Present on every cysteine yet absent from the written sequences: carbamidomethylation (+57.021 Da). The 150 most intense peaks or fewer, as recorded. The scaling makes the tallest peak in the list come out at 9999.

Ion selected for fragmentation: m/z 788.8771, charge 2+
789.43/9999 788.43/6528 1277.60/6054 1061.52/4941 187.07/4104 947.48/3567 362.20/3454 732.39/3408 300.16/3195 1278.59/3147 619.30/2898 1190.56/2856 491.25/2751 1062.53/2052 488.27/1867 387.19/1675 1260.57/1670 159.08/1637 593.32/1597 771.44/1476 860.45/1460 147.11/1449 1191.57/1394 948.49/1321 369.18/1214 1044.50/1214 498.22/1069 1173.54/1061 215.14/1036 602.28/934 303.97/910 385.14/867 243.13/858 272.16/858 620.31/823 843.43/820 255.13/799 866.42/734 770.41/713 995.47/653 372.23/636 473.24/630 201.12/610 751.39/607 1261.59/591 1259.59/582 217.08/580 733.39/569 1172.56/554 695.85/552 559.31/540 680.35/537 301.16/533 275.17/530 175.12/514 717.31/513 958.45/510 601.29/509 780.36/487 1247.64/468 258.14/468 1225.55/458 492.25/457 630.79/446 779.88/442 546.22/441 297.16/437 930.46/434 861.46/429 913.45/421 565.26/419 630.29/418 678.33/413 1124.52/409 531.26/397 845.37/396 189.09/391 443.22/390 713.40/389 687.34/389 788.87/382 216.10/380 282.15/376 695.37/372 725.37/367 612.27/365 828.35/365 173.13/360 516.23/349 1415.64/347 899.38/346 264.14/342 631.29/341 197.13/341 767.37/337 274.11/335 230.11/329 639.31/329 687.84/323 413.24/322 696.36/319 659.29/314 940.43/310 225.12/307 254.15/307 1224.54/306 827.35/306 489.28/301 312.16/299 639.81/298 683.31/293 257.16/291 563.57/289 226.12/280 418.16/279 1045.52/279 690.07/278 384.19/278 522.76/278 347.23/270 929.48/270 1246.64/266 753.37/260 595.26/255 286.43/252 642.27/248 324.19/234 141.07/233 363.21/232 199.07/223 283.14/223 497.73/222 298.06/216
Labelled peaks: y1+ at 147.11 | y2+ at 275.17 | y3+ at 362.20 | y4+ at 491.25 | y5+ at 619.30 | y6+ at 732.39 | y7+ at 860.45 | y8+ at 947.48 | y9+ at 1061.52 | y10+ at 1190.56 | y11+ at 1277.60 | y11++ at 639.31 | y12++ at 695.85 | b2+ at 187.07 | b3+ at 300.16 | b4+ at 387.19 | b5+ at 516.23 | b7+ at 717.31 | b8+ at 845.37 | b9+ at 958.45 | y2-H2O+ at 257.16 | y2-NH3+ at 258.14 | y4-H2O+ at 473.24 | y5-H2O+ at 601.29 | y5-NH3+ at 602.28 | y7-NH3+ at 843.43 | y8-H2O+ at 929.48 | y8-NH3+ at 930.46 | y9-NH3+ at 1044.50 | y9-NH3++ at 522.76 | y10-H2O+ at 1172.56 | y10-NH3+ at 1173.54 | y11-H2O+ at 1259.59 | y11-NH3+ at 1260.57 | y11-H2O++ at 630.29 | y11-NH3++ at 630.79 | b3-H2O+ at 282.15 | b4-H2O+ at 369.18 | b5-H2O+ at 498.22 | b6-H2O+ at 612.27 | b8-H2O+ at 827.35 | b9-H2O+ at 940.43 | a2+ at 159.08 | a3+ at 272.16 | prec-H2O++ at 779.88 | prec-NH3++ at 780.36 | internal LS-CO at 173.13 | internal SE-CO at 189.09 | internal SE-H2O at 199.07 | internal LS at 201.12 | internal SQ at 216.10 | internal SE at 217.08 | internal SENS at 418.16 | b3+ M+1 at 301.16 | y3+ M+1 at 363.21 | y4+ M+1 at 492.25 | y5+ M+1 at 620.31 | y11-NH3++ M+1 at 631.29 | y11++ M+1 at 639.81 | y12++ M+1 at 696.36 | y6+ M+1 at 733.39 | y7+ M+1 at 861.46 | y9+ M+1 at 1062.53 | y10+ M+1 at 1191.57
Interpretation: DALSENSQLQESQK [confident]
Modifications: none | Elemental formula: C63H105N19O28 | Calculated monoisotopic mass: 1575.7376 Da | Error: +1.3 ppm | Explained intensity: 59% | Cleavages seen: 12 of 13 | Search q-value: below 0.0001 | Order taken from the database: D1-A2

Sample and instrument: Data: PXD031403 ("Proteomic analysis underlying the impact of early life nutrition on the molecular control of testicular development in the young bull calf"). Organism(s): Bos taurus. Experimental condition: material: testes parenchyma. Cleavage enzyme: trypsin. Instrument: Q Exactive, HCD.